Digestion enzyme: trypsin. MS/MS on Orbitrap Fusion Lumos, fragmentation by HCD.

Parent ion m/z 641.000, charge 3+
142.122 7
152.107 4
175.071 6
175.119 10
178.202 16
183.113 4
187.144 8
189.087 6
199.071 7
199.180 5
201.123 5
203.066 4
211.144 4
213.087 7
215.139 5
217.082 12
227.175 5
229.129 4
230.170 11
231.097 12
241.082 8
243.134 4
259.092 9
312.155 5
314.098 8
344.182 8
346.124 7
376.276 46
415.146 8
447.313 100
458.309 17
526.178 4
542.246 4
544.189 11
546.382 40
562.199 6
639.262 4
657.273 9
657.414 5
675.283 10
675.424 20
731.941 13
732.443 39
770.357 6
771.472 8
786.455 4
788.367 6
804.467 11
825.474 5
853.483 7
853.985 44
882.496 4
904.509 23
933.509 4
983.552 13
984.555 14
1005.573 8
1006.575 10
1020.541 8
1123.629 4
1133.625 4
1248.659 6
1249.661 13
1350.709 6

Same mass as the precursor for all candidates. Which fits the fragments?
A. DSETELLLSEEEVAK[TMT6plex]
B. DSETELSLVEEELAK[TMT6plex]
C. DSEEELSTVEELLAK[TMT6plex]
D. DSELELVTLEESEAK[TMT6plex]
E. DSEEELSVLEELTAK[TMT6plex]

A fits best. b and y ions matched in the spectrum: 12 for A, 5 for B, 3 for C, 3 for D and 3 for E.

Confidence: 99%
Matched peaks: y1 at 376.276, y2 at 447.313, y3 at 546.382, y4 at 675.424, y5 at 804.467, y6 at 933.509, y7 at 1020.541, y8 at 1133.625, b2 at 203.066, b5 at 562.199, b6 at 675.283, b7 at 788.367, y4-H2O at 657.414, y5-H2O at 786.455, b3-H2O at 314.098, b4-H2O at 415.146, b5-H2O at 544.189, b6-H2O at 657.273, b7-H2O at 770.357, a2 at 175.071, int(LS-H2O) at 183.113, int(SE-CO) at 189.087, int(SE-H2O) at 199.071, int(LL-CO) at 199.180, int(LS) at 201.123, int(ET-H2O) at 213.087, int(EL-CO) at 215.139, int(SE) at 217.082, int(LL) at 227.175, int(ET) at 231.097, int(EE-H2O) at 241.082, int(EL) at 243.134, int(EE) at 259.092, int(TEL) at 344.182, int(SEE) at 346.124, whole tag at 230.170